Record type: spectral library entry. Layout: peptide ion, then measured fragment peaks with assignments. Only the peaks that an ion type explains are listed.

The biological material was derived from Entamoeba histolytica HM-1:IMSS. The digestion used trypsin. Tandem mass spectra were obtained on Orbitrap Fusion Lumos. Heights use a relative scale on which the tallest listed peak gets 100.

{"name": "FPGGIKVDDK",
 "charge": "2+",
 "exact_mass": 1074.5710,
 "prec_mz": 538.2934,
 "masses": [120.0807, 129.1022, 130.0862, 147.1128, 212.1035, 217.1335, 228.1349, 244.1291, 245.1133, 245.1288, 262.1398, 325.1880, 377.1668, 416.2326, 453.2811, 455.7532, 464.7588, 476.2344, 529.2920, 604.3306, 774.4329, 813.4462, 814.4451, 831.4548, 928.5069],
 "heights": [56, 64, 21, 42, 4, 21, 7, 4, 4, 7, 45, 8, 4, 9, 3, 14, 100, 9, 3, 8, 9, 5, 14, 51, 16],
 "label": ["Imm-F", "y1-H2O+", "y1-NH3+", "y1+", "int PGG", "a2+", "int GGI", "y2-H2O+", "y2-NH3+", "b2+", "y2+", "int PGGI", "y3+", "y8++", "int PGGIK", "y9-H2O++", "y9++", "y4+", "precursor-H2O++", "y5+", "y7+", "y8-H2O+", "b8+", "y8+", "y9+"]}
Assignment confidence: 0.99

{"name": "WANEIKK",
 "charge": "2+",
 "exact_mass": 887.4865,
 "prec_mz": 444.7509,
 "masses": [129.1021, 130.0862, 147.1128, 159.0916, 230.1288, 258.1236, 275.2078, 388.2927, 436.2360, 517.3353, 631.3766, 702.4129],
 "heights": [85, 19, 27, 100, 17, 8, 18, 9, 21, 7, 31, 54],
 "label": ["y1-H2O+", "y1-NH3+", "y1+", "Imm-W", "a2+", "b2+", "y2+", "y3+", "precursor-NH3++", "y4+", "y5+", "y6+"]}
Assignment confidence: 0.99

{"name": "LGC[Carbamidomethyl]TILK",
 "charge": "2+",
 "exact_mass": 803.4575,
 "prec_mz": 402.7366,
 "masses": [86.0963, 129.1021, 130.0861, 133.0429, 143.1177, 147.1127, 171.1126, 187.1442, 197.1287, 215.1391, 218.0600, 242.1864, 244.0753, 260.1967, 262.0851, 301.0958, 319.1070, 331.1439, 357.1591, 373.2809, 375.1696, 414.1807, 432.1917, 474.3284, 517.2803, 527.2650, 545.2751, 634.3577, 691.3793],
 "heights": [100, 8, 6, 5, 5, 10, 7, 1, 1, 2, 1, 1, 1, 7, 2, 3, 6, 1, 2, 3, 2, 5, 3, 5, 1, 1, 1, 8, 36],
 "label": ["Imm-L/I", "y1-H2O+", "y1-NH3+", "Imm-C(cam)", "a2+", "y1+", "b2+", "int TI-CO", "int TI-H2O", "int TI", "int GC[Carbamidomethyl]", "y2-H2O+", "int C[Carbamidomethyl]T-H2O", "y2+", "int C[Carbamidomethyl]T", "int GC[Carbamidomethyl]T-H2O", "int GC[Carbamidomethyl]T", "b3+", "int C[Carbamidomethyl]TI-H2O", "y3+", "int C[Carbamidomethyl]TI", "b4-H2O+", "b4+", "y4+", "a5+", "b5-H2O+", "b5+", "y5+", "y6+"]}
Assignment confidence: 0.99